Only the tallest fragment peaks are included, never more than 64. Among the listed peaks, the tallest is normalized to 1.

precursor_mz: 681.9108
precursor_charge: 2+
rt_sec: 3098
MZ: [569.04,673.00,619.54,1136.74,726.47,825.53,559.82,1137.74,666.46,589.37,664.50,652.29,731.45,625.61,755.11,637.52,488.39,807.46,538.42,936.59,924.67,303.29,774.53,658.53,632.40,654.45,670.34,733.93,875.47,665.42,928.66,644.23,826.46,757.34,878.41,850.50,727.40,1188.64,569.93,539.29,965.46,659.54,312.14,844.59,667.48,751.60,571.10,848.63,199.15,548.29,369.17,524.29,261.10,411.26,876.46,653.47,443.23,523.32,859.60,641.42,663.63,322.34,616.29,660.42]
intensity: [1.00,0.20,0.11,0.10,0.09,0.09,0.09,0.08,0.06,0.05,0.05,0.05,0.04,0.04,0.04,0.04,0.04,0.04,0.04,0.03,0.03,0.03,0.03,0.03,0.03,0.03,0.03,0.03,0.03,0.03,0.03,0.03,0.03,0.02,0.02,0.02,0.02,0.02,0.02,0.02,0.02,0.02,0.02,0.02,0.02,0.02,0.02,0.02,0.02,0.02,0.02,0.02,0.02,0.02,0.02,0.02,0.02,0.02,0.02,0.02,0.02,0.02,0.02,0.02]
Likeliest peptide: LLPDVVHTSLLR
Confidence in the match: 99%
Mods: none | Chemical formula: C62H107N17O17 | Intensity explained: 66% | Precursor neutral mass: 1361.807 Da | Cleavage: one end was not made by the enzyme | Residues the ladder does not order: P3-D4, S9-L11
Peak assignments:
ion	m/z
y4	488.39
y5	589.37
y6	726.47
y7	825.53
y8	924.67
y10	1136.74
y10²⁺	569.04
y11²⁺	625.61
b5	538.42
b6	637.52
b7	774.53
b8	875.47
b11	1188.64
y7-H2O	807.46
y10-H2O²⁺	559.82
b6-H2O	619.54
precursor-H2O²⁺	673.00
y6 isotope	727.40
y7 isotope	826.46
b8 isotope	876.46
y10 isotope	1137.74

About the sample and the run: The specimen is from Cutibacterium granulosum DSM 20700. Cleaved with trypsin. Recorded with CID fragmentation (instrument: Orbitrap Fusion Lumos). Fragment tolerance: 0.5 m/z.